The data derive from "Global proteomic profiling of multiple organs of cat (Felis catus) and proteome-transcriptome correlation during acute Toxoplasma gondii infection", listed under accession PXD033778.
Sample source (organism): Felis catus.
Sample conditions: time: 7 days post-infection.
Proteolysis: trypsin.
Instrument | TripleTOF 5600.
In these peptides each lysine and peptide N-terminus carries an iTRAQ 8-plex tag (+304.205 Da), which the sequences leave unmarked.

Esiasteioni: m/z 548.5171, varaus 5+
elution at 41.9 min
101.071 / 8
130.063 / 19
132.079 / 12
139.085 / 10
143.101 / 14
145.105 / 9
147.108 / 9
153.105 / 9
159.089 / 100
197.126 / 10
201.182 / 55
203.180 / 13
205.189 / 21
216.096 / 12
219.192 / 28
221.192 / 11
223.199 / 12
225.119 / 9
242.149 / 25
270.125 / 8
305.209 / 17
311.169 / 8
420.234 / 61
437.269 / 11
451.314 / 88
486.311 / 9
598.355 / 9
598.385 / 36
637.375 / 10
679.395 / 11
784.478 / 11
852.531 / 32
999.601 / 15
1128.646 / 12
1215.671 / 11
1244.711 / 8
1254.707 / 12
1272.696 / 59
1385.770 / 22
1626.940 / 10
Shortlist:
1) DKFESGILQLSQWFK, probability 99%
PTMs: only the fixed ones
Monoisotopic mass: 2737.5571 Da
Mass error: -2.9 ppm
Matched intensity: 61%
Bonds covered: 10 of 14
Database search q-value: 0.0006
Protein match: Prostaglandin reductase 2 (PTGR2, A0ABI8A830)
Location: 352-366
Organism: Felis catus
Stretches of unproven order: L8-Q9, L10-W13
Peak assignments:
| m/z | ion |
|---|---|
| 101.071 | immonium Q |
| 159.089 | immonium W |
| 216.096 | int(SQ) |
| 242.149 | int(LQ) |
| 305.209 | tag ion |
| 420.234 | b1 |
| 451.314 | y1 |
| 598.385 | y2 |
| 852.531 | b2 |
| 999.601 | b3 |
| 1128.646 | b4 |
| 1215.671 | b5 |
| 1254.707 | b6-H2O |
| 1272.696 | b6 |
| 1385.770 | b7 |
| 1626.940 | b9 |